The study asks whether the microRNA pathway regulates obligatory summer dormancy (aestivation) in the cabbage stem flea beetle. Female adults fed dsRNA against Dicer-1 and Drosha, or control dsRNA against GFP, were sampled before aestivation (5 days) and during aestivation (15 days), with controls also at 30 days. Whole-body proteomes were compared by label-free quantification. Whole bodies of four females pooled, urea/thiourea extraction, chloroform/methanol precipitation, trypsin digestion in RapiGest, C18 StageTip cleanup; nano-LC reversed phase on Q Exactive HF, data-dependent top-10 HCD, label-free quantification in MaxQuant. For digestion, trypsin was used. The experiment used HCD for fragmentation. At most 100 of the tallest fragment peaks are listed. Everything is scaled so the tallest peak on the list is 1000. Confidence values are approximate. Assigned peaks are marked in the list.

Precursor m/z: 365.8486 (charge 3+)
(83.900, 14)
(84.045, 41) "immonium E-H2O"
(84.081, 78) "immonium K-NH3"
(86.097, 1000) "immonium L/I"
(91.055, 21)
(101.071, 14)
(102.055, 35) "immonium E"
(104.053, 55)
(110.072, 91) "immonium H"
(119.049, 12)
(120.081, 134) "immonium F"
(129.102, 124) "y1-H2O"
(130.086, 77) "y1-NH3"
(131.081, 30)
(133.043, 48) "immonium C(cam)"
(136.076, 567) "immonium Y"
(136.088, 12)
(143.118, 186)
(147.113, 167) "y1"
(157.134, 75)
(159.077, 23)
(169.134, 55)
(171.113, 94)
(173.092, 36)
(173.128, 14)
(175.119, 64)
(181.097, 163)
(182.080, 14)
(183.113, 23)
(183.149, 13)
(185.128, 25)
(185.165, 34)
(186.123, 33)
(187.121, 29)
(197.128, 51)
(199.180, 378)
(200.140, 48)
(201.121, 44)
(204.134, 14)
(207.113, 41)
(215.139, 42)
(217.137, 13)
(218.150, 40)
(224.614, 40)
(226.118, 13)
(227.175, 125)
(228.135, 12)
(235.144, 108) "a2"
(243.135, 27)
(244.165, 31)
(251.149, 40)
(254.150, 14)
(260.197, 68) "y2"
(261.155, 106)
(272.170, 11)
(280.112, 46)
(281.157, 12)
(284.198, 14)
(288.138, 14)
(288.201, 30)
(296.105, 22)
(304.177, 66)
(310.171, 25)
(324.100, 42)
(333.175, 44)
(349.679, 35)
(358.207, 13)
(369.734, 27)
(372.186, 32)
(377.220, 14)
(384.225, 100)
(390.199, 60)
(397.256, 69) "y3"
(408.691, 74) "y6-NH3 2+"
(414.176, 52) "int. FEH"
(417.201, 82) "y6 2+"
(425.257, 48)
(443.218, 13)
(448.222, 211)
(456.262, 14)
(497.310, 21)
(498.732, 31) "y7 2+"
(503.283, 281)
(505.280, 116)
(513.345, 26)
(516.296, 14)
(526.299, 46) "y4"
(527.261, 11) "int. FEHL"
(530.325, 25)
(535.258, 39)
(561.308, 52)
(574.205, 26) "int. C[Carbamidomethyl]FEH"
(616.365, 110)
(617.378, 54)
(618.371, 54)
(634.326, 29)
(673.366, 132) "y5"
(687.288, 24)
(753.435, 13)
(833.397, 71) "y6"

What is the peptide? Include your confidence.
VYC[Carbamidomethyl]FEHLK (0.99)

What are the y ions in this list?
y1, y2, y3, y4, y5, y6 and y7.

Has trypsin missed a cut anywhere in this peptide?
No.